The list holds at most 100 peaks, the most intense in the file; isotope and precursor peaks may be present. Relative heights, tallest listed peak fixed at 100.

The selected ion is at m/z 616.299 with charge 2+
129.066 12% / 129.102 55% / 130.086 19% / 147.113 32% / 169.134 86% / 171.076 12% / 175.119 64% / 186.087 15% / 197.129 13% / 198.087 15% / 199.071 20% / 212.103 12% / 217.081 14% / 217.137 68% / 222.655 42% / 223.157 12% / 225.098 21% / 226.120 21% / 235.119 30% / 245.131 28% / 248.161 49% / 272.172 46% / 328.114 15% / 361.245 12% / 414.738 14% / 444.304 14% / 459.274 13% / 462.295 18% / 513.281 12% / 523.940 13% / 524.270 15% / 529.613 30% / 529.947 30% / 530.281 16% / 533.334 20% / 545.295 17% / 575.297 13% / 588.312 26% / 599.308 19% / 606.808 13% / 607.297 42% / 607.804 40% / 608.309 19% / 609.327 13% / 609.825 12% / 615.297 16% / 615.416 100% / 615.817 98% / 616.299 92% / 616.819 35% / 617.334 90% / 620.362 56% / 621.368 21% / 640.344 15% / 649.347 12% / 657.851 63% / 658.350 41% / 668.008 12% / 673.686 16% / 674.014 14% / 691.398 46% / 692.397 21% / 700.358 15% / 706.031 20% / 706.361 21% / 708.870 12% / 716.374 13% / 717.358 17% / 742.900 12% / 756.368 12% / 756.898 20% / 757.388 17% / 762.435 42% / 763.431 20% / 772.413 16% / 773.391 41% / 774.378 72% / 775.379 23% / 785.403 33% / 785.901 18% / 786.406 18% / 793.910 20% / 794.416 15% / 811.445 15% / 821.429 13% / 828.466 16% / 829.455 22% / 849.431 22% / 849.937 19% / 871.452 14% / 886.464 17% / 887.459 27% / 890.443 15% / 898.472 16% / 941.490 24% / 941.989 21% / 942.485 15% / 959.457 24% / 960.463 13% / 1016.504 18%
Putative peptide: QSELGQ(deam)EVNAR [0.85]
Share of listed intensity explained: 19%
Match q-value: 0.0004
Observed mass: 1230.583 Da
Order not fixed by the main ion series: Q1-S2, V8-A10
Interpreted peaks:
- 175.119: y1
- 459.274: y4
- 588.312: y5
- 717.358: y6
- 774.378: y7
- 887.459: y8
- 1016.504: y9
- 756.368: y7-H2O
- 198.087: b2-H2O
- 199.071: b2-NH3
- 328.114: b3-NH3
- 607.297: precursor-H2O++
- 616.299: precursor++
- 607.804: precursor-H2O++ 13C
- 608.309: precursor-H2O++ 13C2
- 775.379: y7 13C

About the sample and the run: organism=Dicentrarchus labrax. The sample: material: blood serum. The enzyme used for digestion was trypsin. The instrument in this experiment was Orbitrap Exploris 480.